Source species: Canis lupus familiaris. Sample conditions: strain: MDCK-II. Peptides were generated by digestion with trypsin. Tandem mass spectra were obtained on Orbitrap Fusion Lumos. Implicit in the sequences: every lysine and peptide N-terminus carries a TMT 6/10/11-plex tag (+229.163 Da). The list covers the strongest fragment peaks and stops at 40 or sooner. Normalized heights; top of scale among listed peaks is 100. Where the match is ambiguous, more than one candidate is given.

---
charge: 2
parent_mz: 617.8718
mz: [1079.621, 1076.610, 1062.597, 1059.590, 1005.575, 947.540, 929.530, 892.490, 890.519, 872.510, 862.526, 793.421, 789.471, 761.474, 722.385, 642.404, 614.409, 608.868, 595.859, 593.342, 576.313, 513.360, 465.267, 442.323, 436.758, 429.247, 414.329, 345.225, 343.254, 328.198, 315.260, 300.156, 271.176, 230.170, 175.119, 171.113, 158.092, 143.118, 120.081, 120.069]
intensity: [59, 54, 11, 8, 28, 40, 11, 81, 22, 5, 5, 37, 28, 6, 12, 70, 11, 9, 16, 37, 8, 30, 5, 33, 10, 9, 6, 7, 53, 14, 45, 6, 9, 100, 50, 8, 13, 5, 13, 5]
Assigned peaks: [(230.170, "whole tag"), (892.490, "y8+"), (642.404, "b4+"), (343.254, "b1+"), (175.119, "y1+"), (315.260, "a1+"), (947.540, "b7+"), (793.421, "y7+"), (593.342, "y5+"), (442.323, "b2+"), (513.360, "b3+"), (789.471, "b5+"), (890.519, "b6+"), (328.198, "y3-NH3+"), (120.081, "immonium F"), (158.092, "y1-NH3+"), (722.385, "y6+"), (929.530, "b7-H2O+"), (614.409, "a4+"), (608.868, "parent-H2O++"), (429.247, "y4-NH3+"), (271.176, "y2-NH3+"), (171.113, "VA internal"), (576.313, "y5-NH3+"), (345.225, "y3+"), (414.329, "a2+"), (761.474, "a5+"), (300.156, "VAE internal"), (872.510, "b6-H2O+"), (862.526, "a6+"), (143.118, "VA-CO internal")]
Hits: {"IVAEFTGLR": "99%"}
Mods: only the fixed ones; Calculated mass: 1233.7284 Da; Intensity explained: 80%; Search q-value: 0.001